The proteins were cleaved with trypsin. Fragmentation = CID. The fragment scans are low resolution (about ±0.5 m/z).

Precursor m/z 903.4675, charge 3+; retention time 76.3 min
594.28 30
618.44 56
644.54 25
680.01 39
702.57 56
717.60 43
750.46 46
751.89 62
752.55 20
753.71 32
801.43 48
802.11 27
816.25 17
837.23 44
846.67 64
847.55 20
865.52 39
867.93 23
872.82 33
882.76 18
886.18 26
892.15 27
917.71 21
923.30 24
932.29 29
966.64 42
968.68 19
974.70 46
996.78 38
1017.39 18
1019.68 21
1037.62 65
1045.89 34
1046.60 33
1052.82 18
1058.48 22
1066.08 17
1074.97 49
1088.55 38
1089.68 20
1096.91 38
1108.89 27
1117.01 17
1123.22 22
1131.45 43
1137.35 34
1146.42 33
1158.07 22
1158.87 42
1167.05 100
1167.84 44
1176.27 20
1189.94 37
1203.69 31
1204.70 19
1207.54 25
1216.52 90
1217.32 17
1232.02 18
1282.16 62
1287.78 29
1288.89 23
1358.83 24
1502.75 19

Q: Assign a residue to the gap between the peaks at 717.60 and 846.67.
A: Spacing 129.07 -> glutamate (E), residue mass 129.04.

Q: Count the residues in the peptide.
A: Number of residues: 25.

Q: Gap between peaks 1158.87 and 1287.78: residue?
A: The spacing of 128.91 matches glutamate (E), whose residue mass is 129.04.

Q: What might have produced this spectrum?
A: NYVAINVDRLEAFDNGAEVTVSALK (0.99)

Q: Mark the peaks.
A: 618.44 y6 | 717.60 y7 | 846.67 y8 | 917.71 y9 | 974.70 y10 | 1088.55 y11 | 1203.69 y12 | 1074.97 y20 2+ | 1131.45 y21 2+ | 1167.05 y22 2+ | 1216.52 y23 2+ | 1158.87 b10 | 1287.78 b11 | 644.54 b11 2+ | 1358.83 b12 | 680.01 b12 2+ | 753.71 b13 2+ | 867.93 b15 2+ | 932.29 b17 2+ | 996.78 b18 2+ | 1096.91 b20 2+ | 1146.42 b21 2+ | 1189.94 b22 2+ | 802.11 b14-H2O 2+ | 923.30 b17-H2O 2+ | 847.55 y8 13C | 1089.68 y11 13C | 1204.70 y12 13C | 1288.89 b11 13C

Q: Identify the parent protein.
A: Large ribosomal subunit protein uL15 (rplO, A0A1M5ZSN7, Butyrivibrio fibrisolvens), residues 73 to 97.